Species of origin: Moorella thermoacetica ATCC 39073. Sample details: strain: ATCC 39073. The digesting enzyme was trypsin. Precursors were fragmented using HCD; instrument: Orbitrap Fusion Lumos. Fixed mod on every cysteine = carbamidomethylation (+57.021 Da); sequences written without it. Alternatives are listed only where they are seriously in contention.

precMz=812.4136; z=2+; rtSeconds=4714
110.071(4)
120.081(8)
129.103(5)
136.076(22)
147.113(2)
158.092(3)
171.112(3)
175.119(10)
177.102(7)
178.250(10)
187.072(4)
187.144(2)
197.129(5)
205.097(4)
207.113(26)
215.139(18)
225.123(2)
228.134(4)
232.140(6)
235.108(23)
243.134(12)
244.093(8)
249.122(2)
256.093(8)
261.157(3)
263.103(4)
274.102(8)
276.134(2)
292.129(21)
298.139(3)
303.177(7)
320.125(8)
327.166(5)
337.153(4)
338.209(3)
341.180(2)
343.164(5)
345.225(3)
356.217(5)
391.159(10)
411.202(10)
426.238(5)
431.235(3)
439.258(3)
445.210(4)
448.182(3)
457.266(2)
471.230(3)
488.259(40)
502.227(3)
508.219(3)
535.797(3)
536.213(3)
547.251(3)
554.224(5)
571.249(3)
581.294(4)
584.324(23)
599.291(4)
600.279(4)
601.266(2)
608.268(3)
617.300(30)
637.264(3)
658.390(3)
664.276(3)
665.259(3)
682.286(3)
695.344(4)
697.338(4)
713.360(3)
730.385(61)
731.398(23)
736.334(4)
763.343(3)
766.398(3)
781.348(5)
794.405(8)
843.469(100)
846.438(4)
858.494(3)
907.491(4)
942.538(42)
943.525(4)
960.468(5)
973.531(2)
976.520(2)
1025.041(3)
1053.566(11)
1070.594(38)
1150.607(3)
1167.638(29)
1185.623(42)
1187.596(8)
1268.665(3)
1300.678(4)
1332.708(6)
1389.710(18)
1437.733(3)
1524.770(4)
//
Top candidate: YAGFDQVILEGQAGR
Posterior probability: 99%
Mods: none; Precursor error: +4.5 ppm; Matched intensity: 70%; Bonds covered: 13 of 14; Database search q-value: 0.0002; Measured neutral mass: 1622.813 Da
Ion assignments: Imm-F = 120.081, Imm-Y = 136.076, y1-NH3 = 158.092, y1 = 175.119, int(GF-CO) = 177.102, int(EG) = 187.072, int(GF) = 205.097, a2 = 207.113, int(LE-CO) = 215.139, int(LE-H2O) = 225.123, int(QV) = 228.134, y2 = 232.140, b2 = 235.108, int(LE) = 243.134, int(DQ) = 244.093, int(FD) = 263.103, int(AGF) = 276.134, b3 = 292.129, y3 = 303.177, int(GFD) = 320.125, int(ILE-H2O) = 338.209, int(DQV) = 343.164, int(ILE) = 356.217, int(FDQ) = 391.159, y4 = 431.235, int(GFDQ) = 448.182, y5-NH3 = 471.230, y5 = 488.259, y10(2+) = 535.797, b5-H2O = 536.213, b5 = 554.224, y6-H2O = 599.291, y6-NH3 = 600.279, y6 = 617.300, b6-H2O = 664.276, b6-NH3 = 665.259, b6 = 682.286, y7-NH3 = 713.360, y7 = 730.385, b7-H2O = 763.343, b7 = 781.348, y8 = 843.469, y9 = 942.538, y10-NH3 = 1053.566, y10 = 1070.594, y11 = 1185.623, y13 = 1389.710